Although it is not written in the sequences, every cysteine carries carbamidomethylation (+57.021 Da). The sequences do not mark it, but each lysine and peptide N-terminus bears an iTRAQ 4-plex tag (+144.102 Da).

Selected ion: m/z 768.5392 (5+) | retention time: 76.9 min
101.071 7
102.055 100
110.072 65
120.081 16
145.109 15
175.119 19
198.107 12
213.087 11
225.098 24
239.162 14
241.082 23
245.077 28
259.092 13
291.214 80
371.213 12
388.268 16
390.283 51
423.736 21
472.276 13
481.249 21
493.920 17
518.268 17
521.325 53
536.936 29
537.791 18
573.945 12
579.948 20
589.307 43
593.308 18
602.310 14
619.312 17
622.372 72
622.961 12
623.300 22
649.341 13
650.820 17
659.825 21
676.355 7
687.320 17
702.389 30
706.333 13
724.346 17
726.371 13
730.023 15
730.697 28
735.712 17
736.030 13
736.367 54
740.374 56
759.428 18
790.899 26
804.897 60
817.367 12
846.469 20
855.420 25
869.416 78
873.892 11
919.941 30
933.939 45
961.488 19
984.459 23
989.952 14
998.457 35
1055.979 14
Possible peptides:
#1 RHEEQQRELEEEEENS(+79.97)DEDELDSHTMVK (near certain, 99%)
PTMs: phosphorylation on S16
Theoretical neutral mass: 3837.6516 Da
Precursor mass error: +2.1 ppm
Intensity explained: 68%
Backbone bonds with an ion: 17 of 27
Protein match: Serine/threonine-protein kinase 3 (Stk3, Q9JI10)
Protein's organism: Mus musculus
What each peak is: y1+ (291.21) | y2+ (390.28) | y3+ (521.33) | y4+ (622.37) | y5+ (759.43) | y6+ (846.47) | y6++ (423.74) | y7+ (961.49) | y7++ (481.25) | y8++ (537.79) | y9++ (602.31) | y10++ (659.83) | y11++ (724.35) | b8++ (619.31) | b10++ (740.37) | b10+++ (493.92) | b11++ (804.90) | b11+++ (536.94) | b12++ (869.42) | b12+++ (579.95) | b13++ (933.94) | b13+++ (622.96) | b14++ (998.46) | y5-H2O++ (371.21) | y9-H2O++ (593.31) | y10-H2O++ (650.82) | b14-NH3++ (989.95) | int. SH (225.10) | int. EE-H2O (241.08) | int. DE (245.08) | int. EE (259.09) | immonium Q (101.07) | immonium E (102.06) | immonium H (110.07) | cleaved tag (145.11) | b13+++ isotope (623.30)

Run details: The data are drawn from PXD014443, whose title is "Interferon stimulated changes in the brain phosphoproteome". organism=Mus musculus. Sample details: material: primary astrocytes; extract: singly phosphorylated peptides; fraction: 2. The protease here was trypsin. Instrument used: Q Exactive.